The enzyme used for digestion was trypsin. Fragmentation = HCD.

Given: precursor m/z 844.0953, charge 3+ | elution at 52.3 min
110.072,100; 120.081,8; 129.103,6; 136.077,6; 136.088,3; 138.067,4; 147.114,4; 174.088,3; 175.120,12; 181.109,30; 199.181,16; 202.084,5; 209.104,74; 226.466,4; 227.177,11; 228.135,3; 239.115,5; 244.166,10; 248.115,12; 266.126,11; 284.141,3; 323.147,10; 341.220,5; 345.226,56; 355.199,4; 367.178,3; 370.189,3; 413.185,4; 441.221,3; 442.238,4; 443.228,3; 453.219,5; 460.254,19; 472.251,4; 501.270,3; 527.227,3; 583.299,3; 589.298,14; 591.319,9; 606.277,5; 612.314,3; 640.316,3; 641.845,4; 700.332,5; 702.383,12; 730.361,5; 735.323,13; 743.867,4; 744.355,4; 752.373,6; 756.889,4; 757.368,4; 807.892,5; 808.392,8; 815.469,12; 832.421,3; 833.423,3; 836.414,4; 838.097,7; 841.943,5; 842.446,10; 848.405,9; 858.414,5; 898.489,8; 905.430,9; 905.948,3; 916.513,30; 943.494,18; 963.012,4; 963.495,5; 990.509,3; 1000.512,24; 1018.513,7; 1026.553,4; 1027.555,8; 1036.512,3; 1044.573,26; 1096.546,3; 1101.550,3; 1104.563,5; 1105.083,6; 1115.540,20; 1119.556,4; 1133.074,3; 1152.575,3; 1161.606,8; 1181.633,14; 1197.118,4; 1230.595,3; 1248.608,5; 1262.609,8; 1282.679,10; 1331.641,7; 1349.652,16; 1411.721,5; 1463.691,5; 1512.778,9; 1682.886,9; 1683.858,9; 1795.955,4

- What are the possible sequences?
  HAGGPWELGLTETHQTLIEN(deam)GLR - 99%

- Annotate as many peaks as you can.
  y1 +R (175.12), y3 +GL (345.23), y4 +N(deam) (460.25), y5 +E (589.30), y6 +I (702.38), y7 +L (815.47), y8 +T (916.51), y9 +Q (1044.57), y10 +H (1181.63), y10++ (591.32), y11 +T (1282.68), y11++ (641.85), y12 +E (1411.72), y13 +T (1512.78), y13++ (756.89), y15 +GL (1682.89), y15++ (841.94), y16 +L (1795.96), y16++ (898.49), y17++ +E (963.01), y19++ +PW (1104.56), y20++ +G (1133.07), y21++ +G (1161.61), y22++ +A (1197.12), b2 +HA (209.10), b3 +G (266.13), b4 +G (323.15), b6 +PW (606.28), b7 +E (735.32), b8 +L (848.41), b9 +G (905.43), b9++ (453.22), b10 +L (1018.51), b11 +T (1119.56), b12 +E (1248.61), b13 +T (1349.65), b14++ +H (743.87), b15++ +Q (807.89), b16++ +T (858.41), y4-NH3 (443.23), y9-H2O (1026.55), y9-NH3 (1027.56), y15-NH3++ (833.42), b3-H2O (248.12), b10-H2O (1000.51), b11-H2O (1101.55), b12-H2O (1230.60), b13-H2O (1331.64), b17-H2O++ (905.95), a2 (181.11), precursor-H2O+++ (838.10), int. LI-CO (199.18), int. LI (227.18), int. TH (239.12), int. PW (284.14), int. PWE (413.19), H immonium (110.07), b15++ 13C (808.39)

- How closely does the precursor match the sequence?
  Referenced to the computed m/z of 844.0943, the error is +1.1 ppm.

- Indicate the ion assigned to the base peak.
  m/z 110.072 represents H immonium, namely the immonium ion of histidine.

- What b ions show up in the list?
  b2, b3, b4, b6, b7, b8, b9, b10, b11, b12, b13, b14, b15 and b16.

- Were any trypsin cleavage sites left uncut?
  No missed sites.